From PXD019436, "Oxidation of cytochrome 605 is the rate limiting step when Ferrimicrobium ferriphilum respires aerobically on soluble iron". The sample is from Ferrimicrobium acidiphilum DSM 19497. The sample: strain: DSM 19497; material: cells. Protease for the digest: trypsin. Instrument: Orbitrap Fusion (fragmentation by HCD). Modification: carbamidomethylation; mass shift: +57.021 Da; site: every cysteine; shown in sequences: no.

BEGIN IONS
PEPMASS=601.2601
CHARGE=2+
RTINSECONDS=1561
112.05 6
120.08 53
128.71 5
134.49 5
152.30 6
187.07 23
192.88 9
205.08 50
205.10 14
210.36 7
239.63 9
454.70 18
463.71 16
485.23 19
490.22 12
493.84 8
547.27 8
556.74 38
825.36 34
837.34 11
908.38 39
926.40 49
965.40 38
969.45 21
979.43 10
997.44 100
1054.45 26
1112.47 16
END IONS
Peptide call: FGADRYDTADA
Posterior probability: 0.98
Formula: C51H72N14O20
Matched intensity: 81%
Bonds covered: 7 of 10
Residues the ladder does not order: A3-R5, Y6-D7
Matched peaks: 205.08: y2; 1054.45: y10; 205.10: b2; 547.27: b5; 825.36: b7; 926.40: b8; 463.71: b8++; 997.44: b9; 1112.47: b10; 556.74: b10++; 187.07: y2-H2O; 908.38: b8-H2O; 454.70: b8-H2O++; 979.43: b9-H2O; 490.22: b9-H2O++; 969.45: a9; 120.08: imm F